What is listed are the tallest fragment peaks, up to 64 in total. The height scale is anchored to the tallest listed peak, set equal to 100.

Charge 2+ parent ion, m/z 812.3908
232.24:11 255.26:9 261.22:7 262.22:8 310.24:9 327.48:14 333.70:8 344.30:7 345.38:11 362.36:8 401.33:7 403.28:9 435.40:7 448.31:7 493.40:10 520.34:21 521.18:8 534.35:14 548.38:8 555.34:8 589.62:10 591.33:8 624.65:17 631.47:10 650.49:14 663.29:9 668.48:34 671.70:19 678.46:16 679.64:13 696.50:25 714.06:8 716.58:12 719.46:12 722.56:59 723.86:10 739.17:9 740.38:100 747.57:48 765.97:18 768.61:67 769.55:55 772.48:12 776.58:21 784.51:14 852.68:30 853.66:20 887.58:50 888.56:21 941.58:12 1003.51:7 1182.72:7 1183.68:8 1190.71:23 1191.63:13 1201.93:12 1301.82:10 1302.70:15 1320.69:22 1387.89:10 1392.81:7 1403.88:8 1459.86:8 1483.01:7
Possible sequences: {"[iTRAQ8plex]-ESTDDESNPLGR": "90%"}
Mods: an iTRAQ 8-plex tag on the N-terminus
Elemental formula: C58[13C]7H106N19[15N]O28
Calculated monoisotopic mass: 1622.7691 Da
Explained intensity: 23%
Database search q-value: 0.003
Source protein: E3 ubiquitin-protein ligase TRIP12 (Trip12, F1LP64)
Residues whose order the peaks leave open: S2-D4, E6-N8, G11-R12
Ion assignments: {"y2": 232.24, "y3-H2O": 327.48, "y3": 345.38, "y8-H2O^2+": 435.40, "a2": 493.40, "b4-H2O": 719.46, "y7": 772.48, "b5": 852.68, "b5 isotope": 853.66, "y8": 887.58, "y8 isotope": 888.56, "b8": 1182.72, "y11": 1190.71, "y11 isotope": 1191.63, "b10": 1392.81}

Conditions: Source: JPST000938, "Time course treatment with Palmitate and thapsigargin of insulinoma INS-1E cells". Species: Rattus rattus. Experimental condition: material: INS-1E insulinoma cells; strain: INS-1E. The digest was prepared with trypsin. Spectra from LTQ Orbitrap Velos, fragmentation method CID. Fragments were measured at unit resolution, so match them within 0.5 m/z.